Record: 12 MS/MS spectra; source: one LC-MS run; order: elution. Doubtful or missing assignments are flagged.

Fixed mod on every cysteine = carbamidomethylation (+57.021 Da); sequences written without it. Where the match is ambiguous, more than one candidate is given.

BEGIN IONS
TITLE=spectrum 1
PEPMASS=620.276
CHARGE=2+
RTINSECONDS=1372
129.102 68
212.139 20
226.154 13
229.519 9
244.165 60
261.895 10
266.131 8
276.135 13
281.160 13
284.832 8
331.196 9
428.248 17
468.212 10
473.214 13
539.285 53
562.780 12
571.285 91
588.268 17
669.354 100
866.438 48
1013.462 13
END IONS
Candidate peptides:
1. KM[+15.9949]S[+79.9663]QPGSPSPK: confident
Identified fragments: 244.165 [y2], 331.196 [y3], 428.248 [y4], 669.354 [y7], 276.135 [b2], 129.102 [y1-H2O], 226.154 [y2-H2O], 866.438 [y9-H3PO4], 1013.462 [y10-H3PO4], 212.139 [b2-CH4SO], 473.214 [b4-H3PO4], 571.285 [precursor-H3PO4^2+]

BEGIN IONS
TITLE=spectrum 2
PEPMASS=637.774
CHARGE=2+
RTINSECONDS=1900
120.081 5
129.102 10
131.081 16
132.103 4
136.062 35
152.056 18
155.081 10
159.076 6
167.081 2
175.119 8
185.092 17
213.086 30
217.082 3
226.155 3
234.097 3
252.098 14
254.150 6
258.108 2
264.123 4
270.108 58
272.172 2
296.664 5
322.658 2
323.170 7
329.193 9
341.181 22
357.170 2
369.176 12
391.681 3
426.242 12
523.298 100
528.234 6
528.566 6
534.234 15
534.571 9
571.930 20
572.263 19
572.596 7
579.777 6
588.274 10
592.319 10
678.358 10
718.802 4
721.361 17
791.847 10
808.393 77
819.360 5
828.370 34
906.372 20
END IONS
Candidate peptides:
1. DPGVSES[+79.9663]PPPGR: confident
Identified fragments: 175.119 [y1], 329.193 [y3], 426.242 [y4], 523.298 [y5], 906.372 [y8], 213.086 [b2], 270.108 [b3], 369.176 [b4], 592.319 [y6-H3PO4], 296.664 [y6-H3PO4^2+], 721.361 [y7-H3PO4], 808.393 [y8-H3PO4], 252.098 [b3-H2O], 185.092 [a2], 341.181 [a4], 155.081 [internal PG], 217.082 [internal SE], 254.150 [internal PGV]

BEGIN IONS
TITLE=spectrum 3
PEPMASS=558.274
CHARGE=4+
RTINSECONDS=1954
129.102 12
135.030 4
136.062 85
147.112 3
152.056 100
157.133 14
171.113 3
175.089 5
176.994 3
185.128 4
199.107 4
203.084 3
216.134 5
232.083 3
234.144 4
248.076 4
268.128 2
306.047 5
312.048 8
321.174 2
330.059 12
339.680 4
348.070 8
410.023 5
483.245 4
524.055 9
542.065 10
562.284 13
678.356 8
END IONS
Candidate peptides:
1. ALPTSKPEGSLHSS[+79.9663]PVGPSSSK: tentative
2. ALPTSKPEGSLHS[+79.9663]SPVGPSSSK: doubtful
3. ALPTSKPEGS[+79.9663]LHSSPVGPSSSK: doubtful
The doubt is over which residue is modified.
Identified fragments (first sequence): 147.112 [y1], 234.144 [y2], 321.174 [y3], 562.284 [y6], 185.128 [b2], 129.102 [y1-H2O], 216.134 [y2-H2O], 157.133 [a2]

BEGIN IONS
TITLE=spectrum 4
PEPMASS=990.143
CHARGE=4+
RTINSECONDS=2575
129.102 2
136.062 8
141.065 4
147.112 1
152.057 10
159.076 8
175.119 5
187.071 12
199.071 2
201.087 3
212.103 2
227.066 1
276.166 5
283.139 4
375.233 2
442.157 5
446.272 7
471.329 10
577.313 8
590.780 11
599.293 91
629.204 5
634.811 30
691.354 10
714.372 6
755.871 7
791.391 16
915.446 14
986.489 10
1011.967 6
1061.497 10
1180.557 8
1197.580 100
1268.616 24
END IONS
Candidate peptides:
1. GEEDS[+79.9663]ENESTHSGNNAVS[+79.9663]ENEAELAPNASNHMAVTR: doubtful
2. GEEDSENES[+79.9663]THSGNNAVS[+79.9663]ENEAELAPNASNHMAVTR: doubtful
3. GEEDSENESTHS[+79.9663]GNNAVS[+79.9663]ENEAELAPNASNHMAVTR: doubtful
4. GEEDSENEST[+79.9663]HSGNNAVS[+79.9663]ENEAELAPNASNHMAVTR: doubtful
The doubt is over which residue is modified.
Identified fragments (first sequence): 175.119 [y1], 276.166 [y2], 375.233 [y3], 446.272 [y4], 577.313 [y5], 714.372 [y6], 915.446 [y8], 986.489 [y9], 1197.580 [y11], 599.293 [y11^2+], 1268.616 [y12], 634.811 [y12^2+], 691.354 [y13^2+], 755.871 [y14^2+], 791.391 [y15^2+], 187.071 [b2], 1180.557 [y11-NH3], 590.780 [y11-NH3^2+], 1011.967 [y19-H3PO4^2+], 1061.497 [y20-H3PO4^2+], 629.204 [b6-H3PO4], 159.076 [a2], 201.087 [internal EA], 212.103 [internal PN], 283.139 [internal APN]

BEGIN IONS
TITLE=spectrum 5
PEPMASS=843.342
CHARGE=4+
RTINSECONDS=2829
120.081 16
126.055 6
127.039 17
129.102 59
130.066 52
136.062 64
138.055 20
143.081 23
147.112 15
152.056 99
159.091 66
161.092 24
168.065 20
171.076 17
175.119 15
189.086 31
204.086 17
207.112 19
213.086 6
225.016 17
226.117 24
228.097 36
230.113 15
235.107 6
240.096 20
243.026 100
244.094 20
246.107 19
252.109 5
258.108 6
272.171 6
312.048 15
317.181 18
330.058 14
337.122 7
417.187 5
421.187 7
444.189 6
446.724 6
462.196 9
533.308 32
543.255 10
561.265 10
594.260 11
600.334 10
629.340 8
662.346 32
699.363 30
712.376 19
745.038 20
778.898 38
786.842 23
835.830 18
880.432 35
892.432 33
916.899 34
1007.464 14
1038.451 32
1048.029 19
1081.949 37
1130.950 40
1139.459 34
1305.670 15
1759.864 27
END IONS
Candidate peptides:
1. STGVSFWTQDSDENEQEQQS[+79.9663]DTEEGSNKK: leaning
2. STGVS[+79.9663]FWTQDSDENEQEQQSDTEEGSNKK: doubtful
3. STGVSFWTQDS[+79.9663]DENEQEQQSDTEEGSNKK: doubtful
4. STGVSFWT[+79.9663]QDSDENEQEQQSDTEEGSNKK: doubtful
The doubt is over which residue is modified.
Identified fragments (first sequence): 147.112 [y1], 533.308 [y5], 662.346 [y6], 892.432 [y8], 446.724 [y8^2+], 1007.464 [y9], 189.086 [b2], 246.107 [b3], 129.102 [y1-H2O], 835.830 [y14-NH3^2+], 916.899 [y16-H3PO4^2+], 171.076 [b2-H2O], 228.097 [b3-H2O], 561.265 [b6-H2O], 161.092 [a2], 421.187 [internal SFW], 120.081 [Imm-F], 159.091 [Imm-W]

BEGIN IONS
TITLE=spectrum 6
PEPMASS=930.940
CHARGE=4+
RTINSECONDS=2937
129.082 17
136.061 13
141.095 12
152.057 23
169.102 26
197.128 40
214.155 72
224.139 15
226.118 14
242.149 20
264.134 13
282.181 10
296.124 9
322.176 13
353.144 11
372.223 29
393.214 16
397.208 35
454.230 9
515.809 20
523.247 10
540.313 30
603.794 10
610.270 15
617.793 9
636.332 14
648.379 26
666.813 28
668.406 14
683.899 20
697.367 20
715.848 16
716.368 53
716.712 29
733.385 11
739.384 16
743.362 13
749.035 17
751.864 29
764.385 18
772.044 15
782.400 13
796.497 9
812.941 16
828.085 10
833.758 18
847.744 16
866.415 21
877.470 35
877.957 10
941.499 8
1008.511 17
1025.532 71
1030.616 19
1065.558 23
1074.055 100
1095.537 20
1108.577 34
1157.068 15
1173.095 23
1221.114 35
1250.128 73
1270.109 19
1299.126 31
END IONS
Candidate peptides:
1. QLPALDGSLMGPES[+79.9663]PPAQEEEAPVS[+79.9663]PHKKPAPQK: fairly confident
Identified fragments: 372.223 [y3], 540.313 [y5], 668.406 [y6], 796.497 [y7], 1030.616 [y9], 515.809 [y9^2+], 697.367 [y12^2+], 749.035 [y20^3+], 242.149 [b2], 782.400 [b8], 648.379 [y12-H3PO4^2+], 683.899 [y13-H3PO4^2+], 812.941 [y15-H3PO4^2+], 941.499 [y17-H3PO4^2+], 1025.532 [y19-H3PO4^2+], 1074.055 [y20-H3PO4^2+], 1299.126 [y24-H3PO4^2+], 224.139 [b2-H2O], 322.176 [b3-NH3], 393.214 [b4-NH3], 764.385 [b8-H2O], 877.470 [b9-H2O], 1008.511 [b10-H2O], 214.155 [a2], 197.128 [internal PV], 226.118 [internal PQ], 282.181 [internal LPA], 397.208 [internal PALD], 454.230 [internal PALDG], 523.247 [internal PPAQE]

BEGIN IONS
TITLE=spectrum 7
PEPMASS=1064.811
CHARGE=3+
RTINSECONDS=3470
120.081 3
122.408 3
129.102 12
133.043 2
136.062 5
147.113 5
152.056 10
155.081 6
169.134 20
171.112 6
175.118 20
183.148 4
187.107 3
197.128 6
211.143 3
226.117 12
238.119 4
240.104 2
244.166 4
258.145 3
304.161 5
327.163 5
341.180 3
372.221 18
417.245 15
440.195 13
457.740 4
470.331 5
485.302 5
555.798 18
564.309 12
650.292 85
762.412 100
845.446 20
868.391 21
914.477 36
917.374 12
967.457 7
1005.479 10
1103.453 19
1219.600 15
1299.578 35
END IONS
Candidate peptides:
1. VSGTLDT[+79.9663]PEKTVDSQGPTPVCT[+79.9663]PTFLER: tentative
2. VSGTLDTPEKTVDS[+79.9663]QGPTPVCT[+79.9663]PTFLER: doubtful
3. VSGT[+79.9663]LDTPEKTVDSQGPTPVCT[+79.9663]PTFLER: doubtful
4. VSGTLDTPEKTVDSQGPT[+79.9663]PVCT[+79.9663]PTFLER: doubtful
The doubt is over which residue is modified.
Identified fragments (first sequence): 175.118 [y1], 304.161 [y2], 417.245 [y3], 564.309 [y4], 762.412 [y6], 1103.453 [y8], 1299.578 [y10], 650.292 [y10^2+], 187.107 [b2], 845.446 [y7-H3PO4], 1005.479 [y8-H3PO4], 226.117 [b3-H2O], 327.163 [b4-H2O], 155.081 [internal GP], 169.134 [internal PV-CO], 197.128 [internal PV], 258.145 [internal EK], 120.081 [Imm-F], 133.043 [Imm-C(cam)]

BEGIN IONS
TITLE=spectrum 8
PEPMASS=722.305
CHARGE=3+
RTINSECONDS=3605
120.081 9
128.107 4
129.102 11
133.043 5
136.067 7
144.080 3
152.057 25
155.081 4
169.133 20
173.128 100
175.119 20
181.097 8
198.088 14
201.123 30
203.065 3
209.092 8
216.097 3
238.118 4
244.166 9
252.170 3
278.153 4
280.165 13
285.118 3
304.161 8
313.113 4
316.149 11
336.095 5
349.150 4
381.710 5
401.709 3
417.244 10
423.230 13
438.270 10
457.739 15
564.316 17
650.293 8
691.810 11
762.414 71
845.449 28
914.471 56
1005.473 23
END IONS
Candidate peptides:
1. TVDSQGPT[+79.9663]PVCT[+79.9663]PTFLER: fairly confident
2. TVDS[+79.9663]QGPTPVCT[+79.9663]PTFLER: doubtful
The doubt is over which residue is modified.
Identified fragments (first sequence): 175.119 [y1], 304.161 [y2], 417.244 [y3], 564.316 [y4], 762.414 [y6], 381.710 [y6^2+], 650.293 [y10^2+], 201.123 [b2], 316.149 [b3], 845.449 [y7-H3PO4], 423.230 [y7-H3PO4^2+], 1005.473 [y8-H3PO4], 691.810 [y11-H3PO4^2+], 173.128 [a2], 155.081 [internal GP], 198.088 [internal SQ-H2O], 203.065 [internal DS], 216.097 [internal SQ], 336.095 [internal GPT[+79.9663]], 120.081 [Imm-F], 133.043 [Imm-C(cam)]

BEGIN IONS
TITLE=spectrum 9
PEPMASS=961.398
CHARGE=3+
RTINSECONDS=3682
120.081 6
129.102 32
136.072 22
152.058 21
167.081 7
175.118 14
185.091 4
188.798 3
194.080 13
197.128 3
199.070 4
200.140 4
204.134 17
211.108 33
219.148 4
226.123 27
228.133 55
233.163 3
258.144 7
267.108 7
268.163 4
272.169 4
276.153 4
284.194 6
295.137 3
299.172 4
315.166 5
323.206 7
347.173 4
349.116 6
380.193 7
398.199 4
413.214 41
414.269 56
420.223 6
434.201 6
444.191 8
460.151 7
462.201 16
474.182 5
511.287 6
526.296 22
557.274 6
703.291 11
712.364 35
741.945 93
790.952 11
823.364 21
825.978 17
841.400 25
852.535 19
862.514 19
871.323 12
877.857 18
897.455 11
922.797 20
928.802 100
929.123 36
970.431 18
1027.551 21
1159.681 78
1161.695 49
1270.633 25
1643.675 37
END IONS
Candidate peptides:
1. VQSGM[+15.9949]GLILQGY[+79.9663]ES[+79.9663]GSEEEGEIHEK: doubtful
2. VQSGM[+15.9949]GLILQGY[+79.9663]ESGS[+79.9663]EEEGEIHEK: doubtful
3. VQSGM[+15.9949]GLILQGYES[+79.9663]GS[+79.9663]EEEGEIHEK: doubtful
The doubt is over which residue is modified.
Identified fragments (first sequence): 276.153 [y2], 413.214 [y3], 526.296 [y4], 712.364 [y6], 841.400 [y7], 970.431 [y8], 228.133 [b2], 315.166 [b3], 129.102 [y1-H2O], 258.144 [y2-H2O], 871.323 [y15-H3PO4^2+], 211.108 [b2-NH3], 200.140 [a2], 284.194 [internal GLI], 299.172 [internal LQG], 349.116 [internal SGM[+15.9949]G], 380.193 [internal EIH]

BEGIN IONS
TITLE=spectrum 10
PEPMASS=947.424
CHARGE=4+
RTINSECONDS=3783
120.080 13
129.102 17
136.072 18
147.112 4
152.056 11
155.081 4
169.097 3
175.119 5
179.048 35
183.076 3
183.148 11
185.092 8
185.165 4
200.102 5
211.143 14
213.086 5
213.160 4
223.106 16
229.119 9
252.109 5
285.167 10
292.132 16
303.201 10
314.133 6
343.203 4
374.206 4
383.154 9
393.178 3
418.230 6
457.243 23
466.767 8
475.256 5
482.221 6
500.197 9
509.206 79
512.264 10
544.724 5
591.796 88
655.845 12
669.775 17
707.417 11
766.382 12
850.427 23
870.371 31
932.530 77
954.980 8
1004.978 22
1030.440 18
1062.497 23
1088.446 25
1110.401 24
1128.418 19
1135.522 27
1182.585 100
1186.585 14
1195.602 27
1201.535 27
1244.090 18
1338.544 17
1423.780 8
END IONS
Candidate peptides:
1. HNLFEDNM[+15.9949]ALPS[+79.9663]ESVSS[+79.9663]LTDLKPPTGSNQASPAR: doubtful
2. HNLFEDNM[+15.9949]ALPS[+79.9663]ESVS[+79.9663]SLTDLKPPTGSNQASPAR: doubtful
3. HNLFEDNM[+15.9949]ALPSES[+79.9663]VSS[+79.9663]LTDLKPPTGSNQASPAR: doubtful
4. HNLFEDNM[+15.9949]ALPSES[+79.9663]VS[+79.9663]SLTDLKPPTGSNQASPAR: doubtful
The doubt is over which residue is modified.
Identified fragments (first sequence): 175.119 [y1], 343.203 [y3], 1182.585 [y12], 591.796 [y12^2+], 655.845 [y13^2+], 1423.780 [y14], 475.256 [y14^3+], 252.109 [b2], 512.264 [b4], 870.371 [b7], 509.206 [b8^2+], 1088.446 [b9], 544.724 [b9^2+], 1201.535 [b10], 954.980 [y19-H3PO4^2+], 500.197 [b8-H2O^2+], 169.097 [internal PA], 183.148 [internal LP-CO], 185.092 [internal SP], 200.102 [internal QA], 211.143 [internal LP], 229.119 [internal DL], 120.080 [Imm-F]

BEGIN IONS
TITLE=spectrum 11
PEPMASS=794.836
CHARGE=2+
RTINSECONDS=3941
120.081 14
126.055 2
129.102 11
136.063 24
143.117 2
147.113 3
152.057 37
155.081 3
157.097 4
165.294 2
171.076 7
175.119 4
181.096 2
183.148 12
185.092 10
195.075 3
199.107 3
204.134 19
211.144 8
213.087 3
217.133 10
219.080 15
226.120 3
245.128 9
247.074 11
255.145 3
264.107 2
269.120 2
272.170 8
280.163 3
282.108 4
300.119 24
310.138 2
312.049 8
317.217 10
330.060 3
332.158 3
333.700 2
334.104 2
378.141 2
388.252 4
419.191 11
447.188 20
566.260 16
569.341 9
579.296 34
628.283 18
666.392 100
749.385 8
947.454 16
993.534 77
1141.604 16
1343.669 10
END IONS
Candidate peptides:
1. DMSPLS[+79.9663]ETEMALGK: confident
Identified fragments: 147.113 [y1], 204.134 [y2], 317.217 [y3], 388.252 [y4], 749.385 [y7], 628.283 [y11^2+], 247.074 [b2], 334.104 [b3], 129.102 [y1-H2O], 947.454 [y9-H3PO4], 579.296 [y11-H3PO4^2+], 219.080 [a2], 378.141 [internal PLS[+79.9663]]

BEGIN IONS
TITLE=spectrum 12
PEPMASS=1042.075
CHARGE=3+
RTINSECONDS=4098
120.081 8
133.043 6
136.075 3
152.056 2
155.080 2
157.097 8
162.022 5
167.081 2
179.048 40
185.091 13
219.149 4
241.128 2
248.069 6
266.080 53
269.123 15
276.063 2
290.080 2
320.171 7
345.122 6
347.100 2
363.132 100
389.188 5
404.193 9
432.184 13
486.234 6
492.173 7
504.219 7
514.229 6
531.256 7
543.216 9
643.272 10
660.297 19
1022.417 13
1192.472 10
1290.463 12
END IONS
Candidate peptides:
1. RYS[+79.9663]DGWCEGVSSEGTGFFPGNYVEPSC: fairly confident
Identified fragments: 179.048 [y1], 266.080 [y2], 363.132 [y3], 492.173 [y4], 1022.417 [y9], 320.171 [b2], 1290.463 [b10], 248.069 [y2-H2O], 345.122 [y3-H2O], 389.188 [b3-H3PO4], 504.219 [b4-H3PO4], 1192.472 [b10-H3PO4], 155.080 [internal PG], 157.097 [internal GV], 167.081 [internal PS-H2O], 185.091 [internal PS], 269.123 [internal PGN], 290.080 [internal CE], 347.100 [internal CEG], 432.184 [internal PGNY], 531.256 [internal PGNYV], 660.297 [internal PGNYVE], 120.081 [Imm-F], 133.043 [Imm-C(cam)], 136.075 [Imm-Y]

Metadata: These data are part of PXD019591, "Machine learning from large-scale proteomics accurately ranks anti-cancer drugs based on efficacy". Sample source (organism): Homo sapiens. Sample details: material: cancer cell line. Digestion enzyme: trypsin. The mass spectrometer used for acquisition was Q Exactive Plus.